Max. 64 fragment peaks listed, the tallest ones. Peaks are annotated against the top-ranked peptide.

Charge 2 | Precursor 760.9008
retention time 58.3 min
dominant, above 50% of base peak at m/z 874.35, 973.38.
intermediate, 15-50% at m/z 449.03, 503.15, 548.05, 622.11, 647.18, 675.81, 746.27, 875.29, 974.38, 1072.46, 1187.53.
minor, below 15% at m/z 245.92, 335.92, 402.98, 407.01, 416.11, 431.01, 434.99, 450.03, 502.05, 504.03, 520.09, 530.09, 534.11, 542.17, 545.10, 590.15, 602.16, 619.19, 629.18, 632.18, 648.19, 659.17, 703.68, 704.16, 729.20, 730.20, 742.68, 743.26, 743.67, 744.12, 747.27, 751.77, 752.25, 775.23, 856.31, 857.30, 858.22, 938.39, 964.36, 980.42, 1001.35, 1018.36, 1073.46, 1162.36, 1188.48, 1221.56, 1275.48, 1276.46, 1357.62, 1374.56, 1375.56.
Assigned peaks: 245.92 = y2 +VK | 416.11 = y4 +GL | 503.15 = y5 +S | 632.18 = y6 +E | 746.27 = y7 +N | 874.35 = y8 +Q | 973.38 = y9 +V | 1072.46 = y10 +V | 1187.53 = y11 +D | 675.81 = y12^2+ +Y | 704.16 = y13^2+ +G | 449.03 = b4 | 548.05 = b5 +V | 647.18 = b6 +V | 775.23 = b7 +Q | 1018.36 = b9 +NE | 1162.36 = b11 +SG | 1275.48 = b12 +L | 1374.56 = b13 +V | 729.20 = y7-17 | 856.31 = y8-18 | 857.30 = y8-17 | 431.01 = b4-18 | 530.09 = b5-18 | 629.18 = b6-18 | 1001.35 = b9-17 | 1357.62 = b13-17 | 520.09 = a5 | 619.19 = a6 | 751.77 = parent-18^2+ | 450.03 = b4 isotope | 504.03 = y5 isotope | 648.19 = b6 isotope | 730.20 = y7-17 isotope | 747.27 = y7 isotope | 858.22 = y8-17 isotope | 875.29 = y8 isotope | 974.38 = y9 isotope | 1073.46 = y10 isotope | 1188.48 = y11 isotope | 1276.46 = b12 isotope | 1375.56 = b13 isotope
Interpretation: IGYDVVQNESGLVK [secure, 99%]
Formula: C67H109N17O23
Monoisotopic mass: 1519.7882 Da
Precursor mass error: -0.8 ppm
Matched intensity: 79%
Bond coverage: 13 of 13
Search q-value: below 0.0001
Residues the ladder does not order: none

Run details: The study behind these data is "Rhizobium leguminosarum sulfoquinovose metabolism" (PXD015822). The sample derives from Rhizobium cf. leguminosarum. Sample details: material: whole cell lysate; treatment: sulfoquinovose. Cleaved with trypsin. For these measurements the instrument was LTQ Orbitrap Elite and fragmentation was done by CID. Fragments were measured at unit resolution, so match them within 0.5 m/z.